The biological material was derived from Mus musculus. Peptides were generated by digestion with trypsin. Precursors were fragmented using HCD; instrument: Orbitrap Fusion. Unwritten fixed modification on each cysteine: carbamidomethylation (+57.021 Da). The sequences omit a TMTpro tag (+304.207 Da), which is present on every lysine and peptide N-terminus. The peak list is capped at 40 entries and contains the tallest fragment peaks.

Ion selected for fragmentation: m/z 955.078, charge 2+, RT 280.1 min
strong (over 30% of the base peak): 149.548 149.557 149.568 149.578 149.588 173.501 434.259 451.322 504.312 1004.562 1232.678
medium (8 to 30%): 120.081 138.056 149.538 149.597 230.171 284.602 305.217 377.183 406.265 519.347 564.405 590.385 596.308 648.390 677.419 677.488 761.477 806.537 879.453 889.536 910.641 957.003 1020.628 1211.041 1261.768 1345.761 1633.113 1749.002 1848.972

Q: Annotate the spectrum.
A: 451.322 is y1+ +K; 564.405 is y2+ +L; 677.488 is y3+ +L; 806.537 is y4+ +E; 1020.628 is y6+ +DV; 1261.768 is y8+ +LQ; 434.259 is b1+ +E; 648.390 is b3+ +LT; 761.477 is b4+ +L; 889.536 is b5+ +Q; 1004.562 is b6+ +D; 1232.678 is b8+ +VE; 1345.761 is b9+ +L; 406.265 is a1+; 519.347 is a2+; 305.217 is cleaved tag

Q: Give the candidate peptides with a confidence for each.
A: ELTLQDVELLK (very high)

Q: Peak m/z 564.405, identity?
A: What appears at m/z 564.405 is y2+, namely the last 2 residues (LK), charge 1+.

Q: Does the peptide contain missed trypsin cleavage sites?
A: None.

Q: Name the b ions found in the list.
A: b1, b3, b4, b5, b6, b8 and b9.

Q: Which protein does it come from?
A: E3 ubiquitin-protein ligase TRIM32 (Trim32, Q8CH72), residues 273 to 283.